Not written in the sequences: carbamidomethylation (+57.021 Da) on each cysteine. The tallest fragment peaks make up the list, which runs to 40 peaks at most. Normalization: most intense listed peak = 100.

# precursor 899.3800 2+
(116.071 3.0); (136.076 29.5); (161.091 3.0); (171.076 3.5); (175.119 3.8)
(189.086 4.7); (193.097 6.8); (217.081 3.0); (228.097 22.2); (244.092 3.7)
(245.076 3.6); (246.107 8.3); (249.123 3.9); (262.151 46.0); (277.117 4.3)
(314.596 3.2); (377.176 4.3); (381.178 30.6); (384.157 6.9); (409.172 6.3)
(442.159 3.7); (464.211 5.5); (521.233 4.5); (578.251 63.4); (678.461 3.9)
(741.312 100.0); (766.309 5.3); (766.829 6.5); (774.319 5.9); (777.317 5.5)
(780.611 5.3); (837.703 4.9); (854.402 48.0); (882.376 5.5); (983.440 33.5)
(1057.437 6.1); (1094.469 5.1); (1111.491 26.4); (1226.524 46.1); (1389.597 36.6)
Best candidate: STGYYDQEIYGGSDSR
ID confidence: 99%
Close rivals: none found
Mods: none | Formula: C76H108N20O31 | Theoretical neutral mass: 1796.7489 Da | Share of listed intensity explained: 89% | From protein: Splicing factor 3B subunit 1 (SF3B1, O75533) | Neutral mass: 1796.745 Da
Fragment matches: 136.076 immonium Y, 161.091 a2, 171.076 b2-H2O, 175.119 y1, 189.086 b2, 228.097 b3-H2O, 244.092 internal DQ, 246.107 b3, 262.151 y2, 377.176 y3, 381.178 a4, 384.157 internal GYY, 409.172 b4, 442.159 internal YYD, 464.211 y4, 521.233 y5, 578.251 y6, 741.312 y7, 854.402 y8, 983.440 y9, 1057.437 b9, 1094.469 y10-NH3, 1111.491 y10, 1226.524 y11, 1389.597 y12

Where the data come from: The sample originates from Homo sapiens. Precursors were fragmented using HCD.